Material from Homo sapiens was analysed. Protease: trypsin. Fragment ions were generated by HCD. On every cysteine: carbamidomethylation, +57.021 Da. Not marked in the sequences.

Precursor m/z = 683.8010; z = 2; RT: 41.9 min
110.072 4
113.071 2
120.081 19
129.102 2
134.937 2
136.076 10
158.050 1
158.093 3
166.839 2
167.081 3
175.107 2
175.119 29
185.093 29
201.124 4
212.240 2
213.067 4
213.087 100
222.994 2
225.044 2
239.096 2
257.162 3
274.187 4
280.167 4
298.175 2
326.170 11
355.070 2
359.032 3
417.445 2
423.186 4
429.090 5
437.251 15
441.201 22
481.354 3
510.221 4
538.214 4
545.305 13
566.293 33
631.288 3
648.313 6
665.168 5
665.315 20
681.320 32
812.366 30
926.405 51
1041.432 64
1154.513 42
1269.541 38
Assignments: 175.119 (y1 +R), 274.187 (y2 +V), 437.251 (y3 +Y), 566.293 (y4 +E), 681.320 (y5 +D), 812.366 (y6 +M), 926.405 (y7 +N), 1041.432 (y8 +D), 1154.513 (y9 +I), 1269.541 (y10 +D), 213.087 (b2 +PD), 326.170 (b3 +I), 441.201 (b4 +D), 158.093 (y1-NH3), 257.162 (y2-NH3), 423.186 (b4-H2O), 538.214 (b5-NH3), 185.093 (a2), 298.175 (a3), 136.076 (imm(Y))
Putative IDs:
- PDIDNMDEYVR [99%]
Mods: none; Chemical formula: C57H87N15O22S; Calculated monoisotopic mass: 1365.5871 Da; Share of listed intensity explained: 81%; Bonds covered: 10 of 10; Protein's organism: Homo sapiens; Order taken from the database: none